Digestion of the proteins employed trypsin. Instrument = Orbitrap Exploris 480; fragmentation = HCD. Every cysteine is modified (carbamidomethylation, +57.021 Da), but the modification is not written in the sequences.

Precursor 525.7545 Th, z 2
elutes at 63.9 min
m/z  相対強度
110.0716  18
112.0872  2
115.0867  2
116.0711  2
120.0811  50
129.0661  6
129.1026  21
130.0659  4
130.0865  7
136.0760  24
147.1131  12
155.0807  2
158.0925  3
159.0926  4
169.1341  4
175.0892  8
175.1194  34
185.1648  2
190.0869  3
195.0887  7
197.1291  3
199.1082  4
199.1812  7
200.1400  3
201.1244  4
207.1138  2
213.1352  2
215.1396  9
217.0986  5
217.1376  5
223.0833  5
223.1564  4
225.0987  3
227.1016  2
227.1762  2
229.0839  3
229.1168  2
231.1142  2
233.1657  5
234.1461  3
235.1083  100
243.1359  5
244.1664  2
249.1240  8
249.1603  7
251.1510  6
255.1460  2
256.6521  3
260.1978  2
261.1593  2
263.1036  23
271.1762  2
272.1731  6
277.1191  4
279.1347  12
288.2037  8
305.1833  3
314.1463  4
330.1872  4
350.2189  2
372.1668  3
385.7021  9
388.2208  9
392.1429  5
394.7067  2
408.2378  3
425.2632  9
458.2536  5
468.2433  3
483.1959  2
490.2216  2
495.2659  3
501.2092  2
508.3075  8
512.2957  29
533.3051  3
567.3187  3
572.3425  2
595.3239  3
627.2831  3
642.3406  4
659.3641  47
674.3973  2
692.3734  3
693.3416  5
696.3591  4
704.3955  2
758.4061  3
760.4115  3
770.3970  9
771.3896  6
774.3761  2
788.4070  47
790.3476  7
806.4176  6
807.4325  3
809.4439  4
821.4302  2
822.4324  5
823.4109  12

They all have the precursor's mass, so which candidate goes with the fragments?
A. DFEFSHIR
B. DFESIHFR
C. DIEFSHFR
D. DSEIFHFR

A; DFEFSHIR.

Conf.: 0.99
What each peak is:
110.07 → imm H
112.09 → imm R-NH3
120.08 → imm F
158.09 → y1-NH3
175.12 → y1
223.16 → int. HI-CO
225.10 → int. SH
235.11 → a2
249.12 → int. FE-CO
251.15 → int. HI
256.65 → y4^2
263.10 → b2
271.18 → y2-NH3
277.12 → int. FE
288.20 → y2
330.19 → y5^2
372.17 → int. FSH
385.70 → y6-H2O^2
392.14 → b3
394.71 → y6^2
408.24 → y3-NH3
425.26 → y3
468.24 → y7^2
495.27 → y4-NH3
501.21 → int. EFSH
512.30 → y4
642.34 → y5-NH3
659.36 → y5
770.40 → y6-H2O
788.41 → y6